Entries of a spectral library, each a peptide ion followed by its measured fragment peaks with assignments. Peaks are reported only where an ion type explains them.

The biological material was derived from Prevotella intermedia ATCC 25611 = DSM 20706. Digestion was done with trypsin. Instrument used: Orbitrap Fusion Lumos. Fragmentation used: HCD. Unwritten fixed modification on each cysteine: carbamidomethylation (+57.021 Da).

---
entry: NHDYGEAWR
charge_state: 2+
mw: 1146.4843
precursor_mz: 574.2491
masses: [896.389,879.371,878.377,787.300,781.363,764.341,716.262,699.237,618.300,565.737,561.279,530.200,517.730,517.228,513.173,508.222,432.236,415.209,367.136,361.199,350.110,349.126,344.172,253.093,252.109,235.083,224.114,175.119,159.092,158.092,110.071]
heights: [100,6,4,4,78,2,3,3,40,26,6,3,41,36,4,4,21,3,22,7,25,8,9,15,87,72,15,24,8,5,32]
label: ["y(7)","y(7)-NH3","y(7)-H2O","b(7)","y(6)","y(6)-NH3","b(6)","b(6)-NH3","y(5)","prec-NH3++","y(4)","b(4)","y(8)++ M+1","y(8)++","b(4)-NH3","y(8)-H2O++","y(3)","y(3)-NH3","b(3)","y(2)","b(3)-NH3","b(3)-H2O","y(2)-NH3","internal HD","b(2)","b(2)-NH3","a(2)","y(1)","immonium W","y(1)-NH3","immonium H"]
Reliability: almost certain

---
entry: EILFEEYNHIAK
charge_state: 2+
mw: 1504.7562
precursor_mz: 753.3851
masses: [1263.630,1246.621,1245.633,1175.531,1150.547,1133.536,1132.541,1003.481,986.460,985.470,874.439,856.427,745.397,632.324,582.336,575.779,544.215,519.247,503.287,502.242,493.243,485.276,468.293,415.172,406.162,390.204,356.218,338.207,331.234,277.119,261.160,251.150,249.123,243.134,233.165,225.124,218.150,215.139,147.113,130.087,129.102,120.081]
heights: [32,3,3,4,63,4,3,58,8,9,31,4,20,6,13,10,5,3,4,3,4,4,16,4,5,4,16,14,5,12,9,6,5,72,22,11,13,100,10,4,4,22]
label: ["y(10)","y(10)-NH3","y(10)-H2O","b(9)","y(9)","y(9)-NH3","y(9)-H2O","y(8)","y(8)-NH3","y(8)-H2O","y(7)","y(7)-H2O","y(6)","b(5)","y(5)","y(9)++","internal EYNH","internal LFEE","b(4)","y(8)++","y(8)-H2O++","b(4)-H2O","y(4)","internal YNH","internal FEE","internal LFE","b(3)","b(3)-H2O","y(3)","internal FE","internal LF","internal HI","internal FE-CO","b(2)","internal LF-CO","b(2)-H2O","y(2)","a(2)","y(1)","y(1)-NH3","y(1)-H2O","immonium F"]
Reliability: almost certain

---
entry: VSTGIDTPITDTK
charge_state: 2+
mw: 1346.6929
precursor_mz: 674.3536
masses: [1248.631,1161.600,1143.590,1060.552,1042.542,1003.531,890.447,872.436,775.420,757.409,656.360,615.815,577.320,572.299,528.267,464.236,458.262,446.226,430.267,427.219,387.188,363.188,359.193,345.177,327.167,312.192,286.140,272.161,270.145,254.150,248.161,246.109,229.118,228.098,217.082,189.087,187.108,171.113,171.076,169.097,161.092,159.113,159.076,147.113,143.118,129.102]
heights: [12,20,3,46,4,19,100,13,42,4,6,3,3,17,9,30,3,3,9,17,10,10,9,10,11,4,3,6,15,5,24,6,3,7,3,6,17,4,4,7,4,16,6,5,5,3]
label: ["y(12)","y(11)","y(11)-H2O","y(10)","y(10)-H2O","y(9)","y(8)","y(8)-H2O","y(7)","y(7)-H2O","y(6)-H2O","y(12)-H2O++","y(5)","y(11)-H2O++","internal PITDT","y(4)","b(5)","y(4)-H2O","a(5)","internal IDTP","internal TGID","y(3)","internal STGI","b(4)","b(4)-H2O","internal TPI","internal GID","internal TGI","b(3)-H2O","internal TGI-H2O","y(2)","internal STG","internal ID","internal STG-H2O","internal DT","internal ST","b(2)","internal GI","internal ST-H2O","b(2)-H2O","internal ST-CO","a(2)","internal TG","y(1)","internal GI-CO","y(1)-H2O"]
Reliability: almost certain